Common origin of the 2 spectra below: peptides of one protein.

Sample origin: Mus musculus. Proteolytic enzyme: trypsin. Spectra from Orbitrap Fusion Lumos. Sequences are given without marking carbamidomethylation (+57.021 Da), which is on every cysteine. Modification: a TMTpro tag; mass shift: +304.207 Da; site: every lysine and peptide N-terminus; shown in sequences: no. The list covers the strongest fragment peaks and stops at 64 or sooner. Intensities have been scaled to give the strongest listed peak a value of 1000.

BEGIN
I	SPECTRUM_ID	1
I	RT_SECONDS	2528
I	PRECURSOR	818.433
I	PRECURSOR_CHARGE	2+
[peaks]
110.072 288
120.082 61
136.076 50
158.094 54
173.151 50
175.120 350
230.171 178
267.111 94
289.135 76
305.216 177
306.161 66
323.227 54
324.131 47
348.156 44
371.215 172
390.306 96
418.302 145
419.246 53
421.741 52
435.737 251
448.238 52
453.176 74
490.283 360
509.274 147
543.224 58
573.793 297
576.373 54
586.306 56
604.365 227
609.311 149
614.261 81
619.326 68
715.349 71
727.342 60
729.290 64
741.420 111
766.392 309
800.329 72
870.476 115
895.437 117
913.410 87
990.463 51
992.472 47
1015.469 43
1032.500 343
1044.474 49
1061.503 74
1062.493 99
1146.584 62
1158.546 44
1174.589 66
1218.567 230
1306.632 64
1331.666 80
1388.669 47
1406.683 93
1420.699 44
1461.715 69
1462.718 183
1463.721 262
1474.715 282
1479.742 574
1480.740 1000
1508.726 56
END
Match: LGEHEFEALMR - 0.99
Fragment ions: Imm-H (110.072); Imm-F (120.082); y1-NH3 (158.094); y1 (175.120); int EH (267.111); y2-NH3 (289.135); intact tag (305.216); y2 (306.161); int GEH (324.131); int FEA (348.156); a1 (390.306); b1 (418.302); y3 (419.246); b5++ (435.737); int GEHE (453.176); y4 (490.283); b6++ (509.274); int EHEF (543.224); b7++ (573.793); a3 (576.373); b3 (604.365); b8++ (609.311); y5 (619.326); b4 (741.420); y6 (766.392); b5 (870.476); y7 (895.437); y8-NH3 (1015.469); y8 (1032.500); b7 (1146.584); y10 (1218.567)

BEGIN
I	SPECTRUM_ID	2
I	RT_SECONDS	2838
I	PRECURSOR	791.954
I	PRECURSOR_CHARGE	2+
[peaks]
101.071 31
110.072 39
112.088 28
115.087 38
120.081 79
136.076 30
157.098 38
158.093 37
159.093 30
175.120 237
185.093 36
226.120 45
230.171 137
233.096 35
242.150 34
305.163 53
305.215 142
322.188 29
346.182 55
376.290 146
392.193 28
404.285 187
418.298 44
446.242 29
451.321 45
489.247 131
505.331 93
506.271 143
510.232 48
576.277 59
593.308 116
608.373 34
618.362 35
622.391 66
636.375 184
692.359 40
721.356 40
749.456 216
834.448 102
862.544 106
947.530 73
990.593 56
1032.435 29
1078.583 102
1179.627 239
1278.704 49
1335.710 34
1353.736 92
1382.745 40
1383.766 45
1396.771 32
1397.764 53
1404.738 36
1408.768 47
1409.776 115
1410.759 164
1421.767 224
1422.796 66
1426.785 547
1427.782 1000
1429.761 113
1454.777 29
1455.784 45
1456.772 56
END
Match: VTMILQSPSFR - 0.99
Fragment ions: Imm-Q (101.071); Imm-R-NH3 (112.088); Imm-F (120.081); int SP-CO (157.098); y1-NH3 (158.093); y1 (175.120); int SP (185.093); int TM (233.096); int LQ (242.150); y2-NH3 (305.163); intact tag (305.215); y2 (322.188); int TMI (346.182); a1 (376.290); y3-NH3 (392.193); b1 (404.285); y4-NH3 (489.247); b2 (505.331); y4 (506.271); y5-NH3 (576.277); y5 (593.308); a3 (608.373); b3-H2O (618.362); b3 (636.375); y6 (721.356); b4 (749.456); y7 (834.448); b5 (862.544); y8 (947.530); b6 (990.593); y9 (1078.583); y10 (1179.627); b10 (1408.768)

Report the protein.
Beta-adducin (Add2, Q9QYB8).

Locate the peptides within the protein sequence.
VTMILQSPSFR (54-64), LGEHEFEALMR (360-370).

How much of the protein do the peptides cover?
That is 22 of 725 residues, so 3%.